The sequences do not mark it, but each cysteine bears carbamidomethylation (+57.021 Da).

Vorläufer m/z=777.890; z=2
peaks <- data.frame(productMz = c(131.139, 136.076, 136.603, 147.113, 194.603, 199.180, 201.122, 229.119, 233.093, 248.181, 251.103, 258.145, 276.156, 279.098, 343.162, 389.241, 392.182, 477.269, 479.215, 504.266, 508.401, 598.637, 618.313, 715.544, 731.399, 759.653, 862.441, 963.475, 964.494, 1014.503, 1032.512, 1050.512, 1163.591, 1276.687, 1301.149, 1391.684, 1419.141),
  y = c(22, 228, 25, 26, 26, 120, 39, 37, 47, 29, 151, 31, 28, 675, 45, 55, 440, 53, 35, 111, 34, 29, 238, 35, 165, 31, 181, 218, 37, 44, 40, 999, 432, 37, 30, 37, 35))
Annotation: 147.113 [y1 +K], 276.156 [y2 +E], 389.241 [y3 +L], 504.266 [y4 +D], 618.313 [y5 +N], 731.399 [y6 +I], 862.441 [y7 +M], 963.475 [y8 +T], 1050.512 [y9 +S], 1163.591 [y10 +L], 1276.687 [y11 +L], 279.098 [b2 +YD], 392.182 [b3 +L], 258.145 [y2-H2O], 1032.512 [y9-H2O], 251.103 [a2], 201.122 [internal LS], 229.119 [internal DL], 343.162 [internal IND], 136.076 [imm. Y]
Peptide matches:
  YDLLSTMINDLEK (confidence 99%)
Backbone bonds with an ion: 11 of 12 | Taxon: Trichoplusia ni | Precursor neutral mass: 1553.765 Da

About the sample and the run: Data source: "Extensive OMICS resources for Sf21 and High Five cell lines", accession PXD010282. Species listed for the study: Spodoptera frugiperda and Trichoplusia ni. Sample details: strain: High Five; material: cells; extract: tryptic peptides, high pH reversed-phase prefractionated; method: MaxQuant Andromeda peak list, HCD FTMS. Protein cleavage by trypsin. The software merged each recognised isotope cluster into one peak at charge 1.